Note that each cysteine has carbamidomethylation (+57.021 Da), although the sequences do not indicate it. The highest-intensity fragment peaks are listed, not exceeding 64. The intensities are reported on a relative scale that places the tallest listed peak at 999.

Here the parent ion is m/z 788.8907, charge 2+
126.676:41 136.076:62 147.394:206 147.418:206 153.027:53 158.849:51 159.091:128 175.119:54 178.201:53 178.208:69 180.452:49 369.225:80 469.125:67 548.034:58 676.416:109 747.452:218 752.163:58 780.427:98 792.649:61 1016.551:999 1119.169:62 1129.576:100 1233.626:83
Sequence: ASWSEPGDAPPLPPR
Posterior probability: 90%
Chemical formula: C71H105N19O22 | Precursor error: -0.8 ppm | Bonds covered: 5 of 14 | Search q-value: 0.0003
Ion assignments:
  175.12 y1
  369.23 y3
  676.42 y6
  747.45 y7
  1016.55 y10
  159.09 immonium W

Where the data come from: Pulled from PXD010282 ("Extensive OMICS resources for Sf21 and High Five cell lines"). Species in the dataset: Spodoptera frugiperda and Trichoplusia ni. Recorded for this sample: strain: High Five; material: cells; extract: tryptic peptides, high pH reversed-phase prefractionated; method: MaxQuant Andromeda peak list, HCD FTMS. Digestion of the proteins employed trypsin. The peak lists were processed by MaxQuant, which moves fragments of known charge to their 1+ m/z.